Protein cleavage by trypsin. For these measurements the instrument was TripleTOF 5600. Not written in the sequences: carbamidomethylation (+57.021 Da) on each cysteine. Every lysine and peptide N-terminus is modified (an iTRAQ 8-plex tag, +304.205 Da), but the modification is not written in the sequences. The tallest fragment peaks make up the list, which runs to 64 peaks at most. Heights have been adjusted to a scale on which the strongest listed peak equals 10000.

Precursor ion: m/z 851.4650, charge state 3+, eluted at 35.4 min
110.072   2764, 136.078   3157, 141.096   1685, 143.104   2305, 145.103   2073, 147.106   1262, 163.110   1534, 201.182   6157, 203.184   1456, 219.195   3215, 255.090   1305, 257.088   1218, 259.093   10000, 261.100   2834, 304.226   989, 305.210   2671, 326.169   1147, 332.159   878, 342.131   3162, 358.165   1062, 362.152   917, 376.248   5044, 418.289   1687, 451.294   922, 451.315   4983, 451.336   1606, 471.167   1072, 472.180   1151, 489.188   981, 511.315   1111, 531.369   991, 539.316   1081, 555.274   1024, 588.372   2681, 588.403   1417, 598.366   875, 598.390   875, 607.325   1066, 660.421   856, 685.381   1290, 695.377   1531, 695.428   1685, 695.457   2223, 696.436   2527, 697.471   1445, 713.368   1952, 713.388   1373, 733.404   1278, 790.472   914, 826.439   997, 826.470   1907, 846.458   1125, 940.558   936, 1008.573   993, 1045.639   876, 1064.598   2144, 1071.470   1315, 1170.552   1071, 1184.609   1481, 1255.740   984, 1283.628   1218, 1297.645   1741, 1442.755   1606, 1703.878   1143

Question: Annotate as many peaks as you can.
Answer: 451.315 y1 +K; 588.372 y2 +H; 1255.740 y8; 685.381 y9++ +N; 376.248 b1 +A; 539.316 b2 +Y; 713.368 b4 +SS; 826.470 b5 +L; 1297.645 b9; 695.377 b4-H2O; 511.315 a2; 326.169 int. PLD; 555.274 int. PLDQT; 110.072 imm. H; 136.078 imm. Y; 305.210 tag ion

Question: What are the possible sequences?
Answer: AYSSLLEDNPLDQTIHK (confidence 0.99)

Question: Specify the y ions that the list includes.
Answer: y1, y2, y8 and y9.

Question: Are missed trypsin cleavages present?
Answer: Zero missed sites.

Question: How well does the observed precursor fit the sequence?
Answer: With a calculated m/z of 851.4654, the error comes to -0.5 ppm.

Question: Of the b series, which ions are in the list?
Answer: b1, b2, b4, b5 and b9.